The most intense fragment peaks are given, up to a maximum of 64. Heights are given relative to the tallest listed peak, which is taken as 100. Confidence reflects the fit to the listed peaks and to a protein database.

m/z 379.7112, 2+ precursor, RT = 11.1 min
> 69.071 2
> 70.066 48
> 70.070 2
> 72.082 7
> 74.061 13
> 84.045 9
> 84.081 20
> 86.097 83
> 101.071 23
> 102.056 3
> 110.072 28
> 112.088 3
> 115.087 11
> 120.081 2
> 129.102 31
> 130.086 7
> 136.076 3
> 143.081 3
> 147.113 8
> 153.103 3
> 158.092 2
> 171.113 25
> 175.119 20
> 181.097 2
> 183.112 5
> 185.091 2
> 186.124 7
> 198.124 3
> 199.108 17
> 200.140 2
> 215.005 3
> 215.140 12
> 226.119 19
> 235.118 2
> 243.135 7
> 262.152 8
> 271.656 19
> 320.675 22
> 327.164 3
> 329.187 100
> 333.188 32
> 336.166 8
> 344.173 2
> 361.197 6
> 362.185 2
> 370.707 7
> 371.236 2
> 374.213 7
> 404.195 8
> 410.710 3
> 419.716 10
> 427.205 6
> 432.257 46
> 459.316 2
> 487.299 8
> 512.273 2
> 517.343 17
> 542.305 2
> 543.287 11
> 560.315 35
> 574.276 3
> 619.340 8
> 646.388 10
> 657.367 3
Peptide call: TPQVASR (confidence 0.99)
PTMs: none
Formula: C31H55N11O11
Matched intensity: 58%
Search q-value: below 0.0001
Observed mass: 757.408 Da
Residues the ladder does not order: none
Fragment matches:
m/z 70.066: Imm-P
m/z 72.082: Imm-V
m/z 74.061: a1
m/z 84.045: Imm-Q-NH3
m/z 101.071: Imm-Q
m/z 112.088: Imm-R-NH3
m/z 158.092: y1-NH3
m/z 171.113: a2
m/z 175.119: y1
m/z 181.097: b2-H2O
m/z 198.124: internal-PQ-CO
m/z 199.108: b2
m/z 226.119: internal-PQ
m/z 262.152: y2
m/z 271.656: y5-H2O++
m/z 320.675: y6-NH3++
m/z 327.164: b3
m/z 329.187: y6++
m/z 333.188: y3
m/z 370.707: precursor-H2O++
m/z 432.257: y4
m/z 542.305: y5-H2O
m/z 543.287: y5-NH3
m/z 560.315: y5
m/z 657.367: y6

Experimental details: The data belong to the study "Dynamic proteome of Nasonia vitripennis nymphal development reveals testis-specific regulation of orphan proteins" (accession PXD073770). Species: Nasonia vitripennis. The protease used was trypsin. The instrument used was Q Exactive HF.